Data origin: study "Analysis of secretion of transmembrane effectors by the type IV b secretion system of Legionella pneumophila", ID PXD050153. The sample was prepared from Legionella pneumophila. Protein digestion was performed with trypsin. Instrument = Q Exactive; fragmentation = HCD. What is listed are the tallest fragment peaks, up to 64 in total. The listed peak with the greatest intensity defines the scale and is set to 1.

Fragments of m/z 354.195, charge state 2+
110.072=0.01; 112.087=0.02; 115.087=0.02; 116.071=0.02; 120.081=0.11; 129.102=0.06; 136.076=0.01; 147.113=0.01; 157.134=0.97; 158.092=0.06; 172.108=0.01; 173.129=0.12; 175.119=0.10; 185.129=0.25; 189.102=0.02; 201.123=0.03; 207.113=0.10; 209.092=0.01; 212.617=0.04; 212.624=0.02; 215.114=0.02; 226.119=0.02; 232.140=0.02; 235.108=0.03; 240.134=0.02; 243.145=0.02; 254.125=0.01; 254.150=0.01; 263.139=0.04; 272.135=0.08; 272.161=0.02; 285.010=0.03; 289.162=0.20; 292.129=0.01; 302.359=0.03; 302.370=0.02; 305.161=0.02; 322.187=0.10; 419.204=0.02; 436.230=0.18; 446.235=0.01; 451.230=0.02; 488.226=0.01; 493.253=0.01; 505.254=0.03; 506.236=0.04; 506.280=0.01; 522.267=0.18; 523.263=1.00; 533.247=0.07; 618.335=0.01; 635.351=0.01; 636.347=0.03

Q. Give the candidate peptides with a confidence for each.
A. ALSFGGR
Estimated probability: 0.99

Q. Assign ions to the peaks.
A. 112.087: imm R-NH3 | 120.081: imm F | 157.134: a(2) | 158.092: y(1)-NH3 | 173.129: internal LS-CO | 175.119: y(1) | 185.129: b(2) | 201.123: internal LS | 207.113: internal SF-CO | 215.114: y(2)-NH3 | 232.140: y(2) | 235.108: internal SF | 254.150: b(3)-H2O | 272.135: y(3)-NH3 | 272.161: b(3) | 289.162: y(3) | 292.129: internal SFG | 419.204: y(4)-NH3 | 436.230: y(4) | 505.254: y(5)-H2O | 506.236: y(5)-NH3 | 523.263: y(5) | 618.335: y(6)-H2O | 636.347: y(6)

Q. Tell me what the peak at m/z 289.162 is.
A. Identity of m/z 289.162: y(3) - the last 3 residues (GGR), charge 1+.

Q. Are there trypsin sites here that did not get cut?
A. Zero.

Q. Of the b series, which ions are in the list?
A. b2 and b3.

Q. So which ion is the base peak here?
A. You are looking at y(5) at m/z 523.263, which corresponds to the last 5 residues (SFGGR), charge 1+.